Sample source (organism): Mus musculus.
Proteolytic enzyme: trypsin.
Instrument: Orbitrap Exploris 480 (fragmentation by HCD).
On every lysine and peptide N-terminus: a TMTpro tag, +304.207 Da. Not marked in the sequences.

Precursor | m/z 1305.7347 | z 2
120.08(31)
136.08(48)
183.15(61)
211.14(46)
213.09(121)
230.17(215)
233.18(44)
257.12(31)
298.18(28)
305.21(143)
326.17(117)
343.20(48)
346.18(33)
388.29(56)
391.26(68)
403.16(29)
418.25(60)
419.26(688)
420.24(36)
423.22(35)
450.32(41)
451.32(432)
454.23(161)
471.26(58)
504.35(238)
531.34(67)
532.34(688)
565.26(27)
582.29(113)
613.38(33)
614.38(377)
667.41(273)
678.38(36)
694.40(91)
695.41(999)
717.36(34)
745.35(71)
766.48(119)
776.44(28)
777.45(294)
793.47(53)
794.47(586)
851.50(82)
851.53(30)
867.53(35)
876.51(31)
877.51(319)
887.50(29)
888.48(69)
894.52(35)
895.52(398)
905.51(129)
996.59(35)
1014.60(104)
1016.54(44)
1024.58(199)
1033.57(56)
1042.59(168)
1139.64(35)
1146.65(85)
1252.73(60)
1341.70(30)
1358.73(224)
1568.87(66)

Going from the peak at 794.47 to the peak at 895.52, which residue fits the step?
It works out to 101.05, which fits threonine (T) (residue mass 101.05).

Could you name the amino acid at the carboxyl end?
Lysine, symbol K.

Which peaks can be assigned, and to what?
y1 451.32
y2 614.38
y3 777.45
y4 905.51
y5 1033.57
y6 1146.65
y8 1358.73
y10 1568.87
b1 419.26
b2 532.34
b3 695.41
b4 794.47
b5 895.52
b6 1042.59
b7 1139.64
b8 1252.73
y4-H2O 887.50
y4-NH3 888.48
y5-NH3 1016.54
y8-NH3 1341.70
b3-NH3 678.38
b5-H2O 877.51
b6-H2O 1024.58
a1 391.26
a2 504.35
a3 667.41
a4 766.48
a5 867.53
a6 1014.60
internal-PI-CO 183.15
internal-PI 211.14
internal-PD 213.09
internal-QQ 257.12
internal-IPD 326.17
internal-TFP 346.18
internal-PIPD 423.22
internal-PDLQ 454.23
internal-PDLQQ 582.29
internal-PDLQQY 745.35
F immonium 120.08
Y immonium 136.08
tag ion 305.21

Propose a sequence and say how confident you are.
{"NLYVTFPIPDLQQYYK": "99%"}

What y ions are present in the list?
y1, y2, y3, y4, y5, y6, y8 and y10.

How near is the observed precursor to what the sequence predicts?
Error in ppm: +6.0 (calculated m/z 1305.7268).

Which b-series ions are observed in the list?
b1, b2, b3, b4, b5, b6, b7 and b8.

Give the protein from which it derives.
Insulin-degrading enzyme (Ide, Q9JHR7), residues 312 to 327.